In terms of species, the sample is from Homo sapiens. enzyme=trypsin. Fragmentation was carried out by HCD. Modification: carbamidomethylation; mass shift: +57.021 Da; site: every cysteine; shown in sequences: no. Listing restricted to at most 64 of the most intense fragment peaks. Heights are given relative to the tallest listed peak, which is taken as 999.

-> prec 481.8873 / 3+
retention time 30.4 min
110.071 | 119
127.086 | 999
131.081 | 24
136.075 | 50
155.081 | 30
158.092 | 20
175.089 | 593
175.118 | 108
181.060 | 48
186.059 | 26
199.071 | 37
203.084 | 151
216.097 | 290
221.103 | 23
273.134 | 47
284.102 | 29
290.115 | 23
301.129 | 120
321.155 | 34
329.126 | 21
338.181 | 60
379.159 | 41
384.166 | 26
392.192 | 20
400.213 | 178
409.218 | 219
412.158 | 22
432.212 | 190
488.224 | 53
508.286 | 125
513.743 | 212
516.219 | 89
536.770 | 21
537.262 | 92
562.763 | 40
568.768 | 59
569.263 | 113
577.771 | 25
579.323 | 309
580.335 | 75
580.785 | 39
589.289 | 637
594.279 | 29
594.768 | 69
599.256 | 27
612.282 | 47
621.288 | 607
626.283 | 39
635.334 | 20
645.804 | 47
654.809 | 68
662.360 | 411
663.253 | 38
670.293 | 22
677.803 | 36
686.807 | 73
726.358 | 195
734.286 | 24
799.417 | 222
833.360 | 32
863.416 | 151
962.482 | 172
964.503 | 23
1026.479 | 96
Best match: AMSQYHM[Oxidation]AVAYR
P(correct): 0.99
Mods: oxidation on M7
Molecular formula: C62H94N18O18S2
Intensity explained: 74%
Backbone bonds with an ion: 11 of 11
Source protein: 43 kDa receptor-associated protein of the synapse (RAPSN, Q13702)
Organism: Homo sapiens
Neutral mass: 1442.640 Da
What each peak is:
110.071 | 119 [Imm-H]
127.086 | 999 [?]
131.081 | 24 [?]
136.075 | 50 [Imm-Y]
155.081 | 30 [?]
158.092 | 20 [y1-NH3]
175.089 | 593 [a2]
175.118 | 108 [y1]
181.060 | 48 [?]
186.059 | 26 [?]
199.071 | 37 [?]
203.084 | 151 [b2]
216.097 | 290 [int. SQ]
221.103 | 23 [?]
273.134 | 47 [int. YH-CO]
284.102 | 29 [?]
290.115 | 23 [b3]
301.129 | 120 [int. YH]
321.155 | 34 [y2-NH3]
329.126 | 21 [?]
338.181 | 60 [y2]
379.159 | 41 [int. SQY]
384.166 | 26 [?]
392.192 | 20 [y3-NH3]
400.213 | 178 [y7-CH4SO++]
409.218 | 219 [y3]
412.158 | 22 [?]
432.212 | 190 [y7++]
488.224 | 53 [?]
508.286 | 125 [y4]
513.743 | 212 [y8++]
516.219 | 89 [int. SQYH]
536.770 | 21 [?]
537.262 | 92 [?]
562.763 | 40 [?]
568.768 | 59 [?]
569.263 | 113 [y9-NH3++]
577.771 | 25 [y9++]
579.323 | 309 [y5]
580.335 | 75 [?]
580.785 | 39 [?]
589.289 | 637 [y10-CH4SO++]
594.279 | 29 [?]
594.768 | 69 [?]
599.256 | 27 [?]
612.282 | 47 [y10-H2O++]
621.288 | 607 [y10++]
626.283 | 39 [?]
635.334 | 20 [?]
645.804 | 47 [?]
654.809 | 68 [y11-CH4SO++]
662.360 | 411 [y6-CH4SO]
663.253 | 38 [?]
670.293 | 22 [?]
677.803 | 36 [y11-H2O++]
686.807 | 73 [y11++]
726.358 | 195 [y6]
734.286 | 24 [?]
799.417 | 222 [y7-CH4SO]
833.360 | 32 [?]
863.416 | 151 [y7]
962.482 | 172 [y8-CH4SO]
964.503 | 23 [?]
1026.479 | 96 [y8]